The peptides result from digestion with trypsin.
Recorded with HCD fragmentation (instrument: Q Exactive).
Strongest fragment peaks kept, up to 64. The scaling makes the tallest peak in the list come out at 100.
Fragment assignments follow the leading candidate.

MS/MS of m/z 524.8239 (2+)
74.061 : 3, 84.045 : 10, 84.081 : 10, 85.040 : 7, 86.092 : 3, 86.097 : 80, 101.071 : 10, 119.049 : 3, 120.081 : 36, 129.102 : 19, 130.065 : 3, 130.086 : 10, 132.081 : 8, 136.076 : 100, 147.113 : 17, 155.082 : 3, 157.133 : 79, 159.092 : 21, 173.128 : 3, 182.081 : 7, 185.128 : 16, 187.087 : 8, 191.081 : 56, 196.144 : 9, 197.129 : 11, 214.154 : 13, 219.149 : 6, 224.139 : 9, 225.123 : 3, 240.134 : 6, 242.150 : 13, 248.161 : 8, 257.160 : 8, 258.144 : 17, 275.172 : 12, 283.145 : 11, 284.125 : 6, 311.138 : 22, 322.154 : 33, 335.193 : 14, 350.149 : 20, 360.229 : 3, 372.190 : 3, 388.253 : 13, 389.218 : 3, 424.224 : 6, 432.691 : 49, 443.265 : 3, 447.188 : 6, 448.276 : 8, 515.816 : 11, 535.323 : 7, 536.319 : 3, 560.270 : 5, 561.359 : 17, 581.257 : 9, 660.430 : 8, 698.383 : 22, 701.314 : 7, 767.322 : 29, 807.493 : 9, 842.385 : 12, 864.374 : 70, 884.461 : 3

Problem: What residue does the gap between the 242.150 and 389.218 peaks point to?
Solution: A residue mass of 147.068, that of phenylalanine (F), matches the observed gap of 147.068.

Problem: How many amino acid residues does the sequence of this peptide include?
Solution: A total of 9 residues.

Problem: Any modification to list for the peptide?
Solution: The answer is no.

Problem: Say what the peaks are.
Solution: imm. T = 74.061; imm. Q-NH3 = 84.045; imm. K-NH3 = 84.081; imm. L/I = 86.097; a1 = 101.071; imm. F = 120.081; y1-H2O = 129.102; y1-NH3 = 130.086; y1 = 147.113; a2 = 214.154; b2-H2O = 224.139; b2-NH3 = 225.123; b2 = 242.150; y2 = 248.161; y3 = 335.193; int. LFV = 360.229; b3-NH3 = 372.190; b3 = 389.218; y4 = 448.276; p-H2O++ = 515.816; y5 = 561.359; y6 = 660.430; y7 = 807.493

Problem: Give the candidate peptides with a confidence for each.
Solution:
* QLFVLLSTK (confident, 99%)